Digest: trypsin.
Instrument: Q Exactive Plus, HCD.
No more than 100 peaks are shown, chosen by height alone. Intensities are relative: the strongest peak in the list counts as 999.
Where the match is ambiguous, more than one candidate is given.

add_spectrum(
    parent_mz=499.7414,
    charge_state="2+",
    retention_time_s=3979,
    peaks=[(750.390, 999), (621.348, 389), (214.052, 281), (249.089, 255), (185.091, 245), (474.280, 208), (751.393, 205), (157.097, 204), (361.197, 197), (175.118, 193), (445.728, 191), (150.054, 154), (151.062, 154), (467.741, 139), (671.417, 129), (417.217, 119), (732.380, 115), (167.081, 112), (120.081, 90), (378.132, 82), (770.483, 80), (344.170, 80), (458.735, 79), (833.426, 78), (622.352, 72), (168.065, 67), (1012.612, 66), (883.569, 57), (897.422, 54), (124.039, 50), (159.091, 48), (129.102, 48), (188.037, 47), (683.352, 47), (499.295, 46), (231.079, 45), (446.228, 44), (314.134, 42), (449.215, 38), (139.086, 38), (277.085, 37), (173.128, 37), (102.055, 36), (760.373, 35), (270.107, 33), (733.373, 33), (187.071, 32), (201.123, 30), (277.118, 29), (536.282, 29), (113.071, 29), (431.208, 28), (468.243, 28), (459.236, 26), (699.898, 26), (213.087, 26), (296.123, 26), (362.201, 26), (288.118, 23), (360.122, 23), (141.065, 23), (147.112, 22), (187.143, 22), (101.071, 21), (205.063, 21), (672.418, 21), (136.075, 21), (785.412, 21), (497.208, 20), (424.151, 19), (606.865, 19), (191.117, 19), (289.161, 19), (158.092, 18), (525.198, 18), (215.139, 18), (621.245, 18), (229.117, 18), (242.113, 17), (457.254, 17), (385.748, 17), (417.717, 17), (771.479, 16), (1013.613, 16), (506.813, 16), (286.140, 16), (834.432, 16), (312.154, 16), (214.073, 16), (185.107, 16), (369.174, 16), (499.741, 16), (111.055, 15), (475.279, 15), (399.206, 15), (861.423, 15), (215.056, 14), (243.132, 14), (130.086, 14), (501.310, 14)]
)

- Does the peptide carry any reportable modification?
  Affirmative: oxidation on M2.

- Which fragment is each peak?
  y1+ 175.118, y2+ 361.197, y3+ 474.280, y4+ 621.348, y5+ 750.390, y6+ 897.422, y6++ 449.215, b2+ 249.089, b3+ 378.132, b4+ 525.198, y1-NH3+ 158.092, y2-NH3+ 344.170, y3-NH3+ 457.254, y5-H2O+ 732.380, y6-CH4SO+ 833.426, y6-CH4SO++ 417.217, b2-CH4SO+ 185.091, b2-H2O+ 231.079, b3-CH4SO+ 314.134, b3-H2O+ 360.122, a4+ 497.208, parent-CH4SO++ 467.741, parent++ 499.741, M[Oxidation]E internal 277.085, EF internal 277.118, M[Oxidation]EF internal 424.151, imm(E) 102.055, imm(F) 120.081, imm(W) 159.091, y2+ M+1 362.201, y6-CH4SO++ M+1 417.717, parent-CH4SO++ M+1 468.243, y3+ M+1 475.279, y4+ M+1 622.352, y5+ M+1 751.393, y6-CH4SO+ M+1 834.432

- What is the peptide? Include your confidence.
  1) TM[Oxidation]EFIWR (confidence 0.99)
Apparently also in the isolation window: VGETVELVGLRPTK, 3+, precursor 499.96. Ions: y1+ 147.112, b2+ 157.097, b3+ 286.140, y4+ 501.310, y6+ 671.417, y7+ 770.483, y8+ 883.569, y9+ 1012.612